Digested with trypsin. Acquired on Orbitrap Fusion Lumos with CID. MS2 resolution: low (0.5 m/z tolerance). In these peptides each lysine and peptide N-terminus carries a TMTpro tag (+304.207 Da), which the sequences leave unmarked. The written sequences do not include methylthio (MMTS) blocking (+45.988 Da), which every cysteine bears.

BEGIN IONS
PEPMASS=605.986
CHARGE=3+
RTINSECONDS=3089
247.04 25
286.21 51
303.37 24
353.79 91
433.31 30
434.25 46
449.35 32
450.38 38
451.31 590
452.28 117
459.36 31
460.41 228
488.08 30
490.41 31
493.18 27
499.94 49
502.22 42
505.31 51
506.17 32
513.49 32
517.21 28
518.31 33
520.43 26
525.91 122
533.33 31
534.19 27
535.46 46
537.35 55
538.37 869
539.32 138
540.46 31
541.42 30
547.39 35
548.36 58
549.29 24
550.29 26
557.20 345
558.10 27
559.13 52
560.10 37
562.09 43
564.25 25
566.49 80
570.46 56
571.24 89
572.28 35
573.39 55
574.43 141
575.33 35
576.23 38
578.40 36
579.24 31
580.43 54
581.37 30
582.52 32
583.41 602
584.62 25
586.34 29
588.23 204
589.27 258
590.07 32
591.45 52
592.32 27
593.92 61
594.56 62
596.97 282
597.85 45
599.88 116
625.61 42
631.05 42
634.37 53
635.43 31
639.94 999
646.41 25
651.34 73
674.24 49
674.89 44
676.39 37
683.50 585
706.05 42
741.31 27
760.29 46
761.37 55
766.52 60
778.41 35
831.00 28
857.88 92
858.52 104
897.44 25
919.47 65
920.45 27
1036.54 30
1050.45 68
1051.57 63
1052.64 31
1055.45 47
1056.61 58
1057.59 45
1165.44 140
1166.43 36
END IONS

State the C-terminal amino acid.
That is lysine (K).

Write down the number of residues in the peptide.
Its length is 11 residues.

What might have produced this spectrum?
GADQNEMDISK - 0.99

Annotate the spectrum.
451.31 → y1
538.37 → y2
651.34 → y3
766.52 → y4
897.44 → y5
571.24 → y7^2+
548.36 → b3
676.39 → b4
919.47 → b6
460.41 → b6^2+
1050.45 → b7
525.91 → b7^2+
1165.44 → b8
583.41 → b8^2+
639.94 → b9^2+
683.50 → b10^2+
574.43 → b8-H2O^2+
599.88 → precursor-H2O^3+
452.28 → y1 13C
539.32 → y2 13C
549.29 → b3 13C
920.45 → b6 13C
1166.43 → b8 13C

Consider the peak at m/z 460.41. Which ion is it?
The m/z 460.41 peak is b6^2+, meaning the first 6 residues (GADQNE), charge 2+.